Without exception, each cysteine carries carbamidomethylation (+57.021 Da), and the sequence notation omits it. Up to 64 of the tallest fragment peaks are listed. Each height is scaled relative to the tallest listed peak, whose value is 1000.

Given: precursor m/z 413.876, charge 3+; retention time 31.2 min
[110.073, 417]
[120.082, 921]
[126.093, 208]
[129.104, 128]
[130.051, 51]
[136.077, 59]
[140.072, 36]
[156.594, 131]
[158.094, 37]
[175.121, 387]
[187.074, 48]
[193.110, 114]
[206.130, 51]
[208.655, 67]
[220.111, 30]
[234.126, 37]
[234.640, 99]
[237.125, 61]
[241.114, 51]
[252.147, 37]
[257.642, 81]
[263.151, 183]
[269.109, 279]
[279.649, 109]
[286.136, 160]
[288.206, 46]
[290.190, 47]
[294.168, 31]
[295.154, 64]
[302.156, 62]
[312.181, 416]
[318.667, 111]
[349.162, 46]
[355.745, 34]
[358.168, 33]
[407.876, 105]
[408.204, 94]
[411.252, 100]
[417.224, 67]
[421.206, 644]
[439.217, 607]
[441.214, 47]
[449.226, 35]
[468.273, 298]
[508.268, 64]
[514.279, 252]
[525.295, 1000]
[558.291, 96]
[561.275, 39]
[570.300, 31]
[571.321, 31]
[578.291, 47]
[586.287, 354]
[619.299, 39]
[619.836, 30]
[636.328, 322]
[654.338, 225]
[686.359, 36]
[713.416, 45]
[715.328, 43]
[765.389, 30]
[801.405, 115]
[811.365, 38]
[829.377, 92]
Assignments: 175.12 y_1 +R; 312.18 y_2 +H; 156.59 y_2++; 411.25 y_3 +V; 206.13 y_3++; 468.27 y_4 +G; 234.64 y_4++; 525.30 y_5 +G; 263.15 y_5++; 654.34 y_6 +E; 801.41 y_7 +F; 439.22 b_3 +[Acetyl]-HMK; 220.11 b_3++; 586.29 b_4 +F; 715.33 b_5 +E; 358.17 b_5++; 829.38 b_7 +GG; 158.09 y_1-NH3; 294.17 y_2-H2O; 295.15 y_2-NH3; 508.27 y_5-NH3; 636.33 y_6-H2O; 318.67 y_6-H2O++; 421.21 b_3-H2O; 349.16 b_5-H2O++; 811.37 b_7-H2O; 558.29 a_4; 407.88 p-H2O+++; 408.20 p-NH3+++; 187.07 internal-EG; 110.07 Imm-H; 120.08 Imm-F
Suggested sequence: [Acetyl]-HMKFEGGVHR - 95%
Mods: acetylation on the N-terminus | Formula: C54H82N18O14S | Theoretical neutral mass: 1238.5979 Da | Source protein: Peptide chain release factor 1-like, mitochondrial (MTRF1L, Q9UGC7) | Location: 192-201 | Taxon: Homo sapiens | Observed mass: 1238.606 Da | Order not fixed by the main ion series: H1-K3

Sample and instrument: The sample derives from Homo sapiens. The digesting enzyme was trypsin. Acquired with HCD fragmentation.